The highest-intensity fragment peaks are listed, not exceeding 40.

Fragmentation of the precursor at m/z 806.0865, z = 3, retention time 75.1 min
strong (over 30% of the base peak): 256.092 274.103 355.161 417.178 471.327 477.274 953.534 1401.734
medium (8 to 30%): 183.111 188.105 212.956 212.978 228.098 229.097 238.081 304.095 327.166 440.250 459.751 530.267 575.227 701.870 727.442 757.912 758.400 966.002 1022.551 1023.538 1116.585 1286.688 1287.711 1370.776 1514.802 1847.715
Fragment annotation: b(3)-18 (256.092) | b(3) (274.103) | int. C(pam)E (304.095) | b(4)-18 (355.161) | int. LC(pam)E (417.178) | y(4) (471.327) | y(9)^2+ (477.274) | int. LC(pam)EL (530.267) | y(7) (727.442) | y(14)^2+ (757.912) | y(9) (953.534) | y(17)^2+ (966.002) | y(18)^2+ (1022.551) | y(10) (1116.585) | y(12) (1286.688) | y(13) (1401.734) | y(14) (1514.802)
Interpretation: DGTVLC(pam)ELIN(deam)GLYPEGQAPVKK (85%)
PTMs: propionamide on C6 and deamidation on N10
Chemical formula: C107H174N26O35S
Bond coverage: 10 of 21
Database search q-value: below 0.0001

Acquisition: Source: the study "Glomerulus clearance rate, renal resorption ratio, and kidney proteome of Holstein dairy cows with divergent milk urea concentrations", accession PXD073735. Species: Bos taurus. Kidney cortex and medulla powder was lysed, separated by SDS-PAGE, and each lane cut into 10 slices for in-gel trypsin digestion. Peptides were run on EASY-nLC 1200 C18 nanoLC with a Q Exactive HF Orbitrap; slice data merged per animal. Experimental condition: strain: German Holstein; material: kidney cortex and medulla; medium: total mixed ration, 15% crude protein. Cleavage enzyme: trypsin. Tandem mass spectra were obtained on Q Exactive HF.